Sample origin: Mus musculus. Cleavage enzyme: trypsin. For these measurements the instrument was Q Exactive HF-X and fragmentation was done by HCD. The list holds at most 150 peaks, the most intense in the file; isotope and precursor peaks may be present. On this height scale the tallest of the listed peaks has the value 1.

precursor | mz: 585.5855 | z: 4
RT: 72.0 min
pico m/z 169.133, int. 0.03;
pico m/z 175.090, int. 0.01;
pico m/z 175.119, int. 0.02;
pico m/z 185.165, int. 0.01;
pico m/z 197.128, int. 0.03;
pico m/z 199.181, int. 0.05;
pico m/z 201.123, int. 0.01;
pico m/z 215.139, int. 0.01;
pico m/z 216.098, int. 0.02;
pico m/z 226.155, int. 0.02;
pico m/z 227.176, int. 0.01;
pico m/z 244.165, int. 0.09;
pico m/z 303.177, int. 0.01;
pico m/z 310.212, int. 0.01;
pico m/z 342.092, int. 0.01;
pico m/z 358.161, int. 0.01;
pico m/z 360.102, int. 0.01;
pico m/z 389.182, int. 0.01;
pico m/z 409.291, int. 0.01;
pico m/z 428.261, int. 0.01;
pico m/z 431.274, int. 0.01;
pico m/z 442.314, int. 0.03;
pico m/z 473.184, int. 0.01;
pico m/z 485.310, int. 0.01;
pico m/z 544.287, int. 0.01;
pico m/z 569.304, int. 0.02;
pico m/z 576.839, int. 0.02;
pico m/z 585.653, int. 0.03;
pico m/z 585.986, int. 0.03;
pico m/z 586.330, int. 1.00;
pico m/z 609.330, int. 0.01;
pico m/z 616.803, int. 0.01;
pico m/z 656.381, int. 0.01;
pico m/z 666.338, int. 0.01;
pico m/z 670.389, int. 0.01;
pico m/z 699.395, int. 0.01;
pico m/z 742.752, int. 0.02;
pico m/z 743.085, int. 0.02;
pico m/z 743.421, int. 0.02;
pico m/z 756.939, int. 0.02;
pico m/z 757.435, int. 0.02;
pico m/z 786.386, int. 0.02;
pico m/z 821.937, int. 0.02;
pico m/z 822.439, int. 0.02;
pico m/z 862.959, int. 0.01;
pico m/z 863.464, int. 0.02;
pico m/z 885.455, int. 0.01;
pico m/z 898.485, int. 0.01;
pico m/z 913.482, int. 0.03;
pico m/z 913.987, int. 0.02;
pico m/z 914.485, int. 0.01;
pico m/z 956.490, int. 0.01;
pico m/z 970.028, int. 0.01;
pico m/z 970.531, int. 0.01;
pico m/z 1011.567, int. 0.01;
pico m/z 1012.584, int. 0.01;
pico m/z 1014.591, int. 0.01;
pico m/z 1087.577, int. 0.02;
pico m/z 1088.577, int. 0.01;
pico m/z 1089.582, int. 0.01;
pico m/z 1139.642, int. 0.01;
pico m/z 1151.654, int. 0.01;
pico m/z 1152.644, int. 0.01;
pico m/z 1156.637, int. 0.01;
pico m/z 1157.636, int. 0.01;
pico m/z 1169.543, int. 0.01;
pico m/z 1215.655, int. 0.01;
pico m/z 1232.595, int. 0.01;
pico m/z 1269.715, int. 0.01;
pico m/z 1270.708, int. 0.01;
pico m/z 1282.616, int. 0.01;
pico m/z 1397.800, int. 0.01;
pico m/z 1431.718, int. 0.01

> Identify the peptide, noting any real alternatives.
ILEDDLKAIIKPQYVDQIPK
Confidence in the match: very strong

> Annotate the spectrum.
244.165 y2 | 485.310 y4 | 699.395 y6 | 1087.577 y9 | 544.287 y9 2+ | 1215.655 y10 | 756.939 y13 2+ | 742.752 y19 3+ | 227.176 b2 | 898.485 b8 | 1011.567 b9 | 226.155 y2-H2O | 656.381 y11-NH3 2+ | 199.181 a2 | 342.092 internal EDD-H2O | 358.161 internal LED | 360.102 internal EDD | 389.182 internal PQY | 473.184 internal LEDD | 743.085 y19 3+ 13C | 743.421 y19 3+ 13C2 | 757.435 y13 2+ 13C | 1088.577 y9 13C | 1089.582 y9 13C2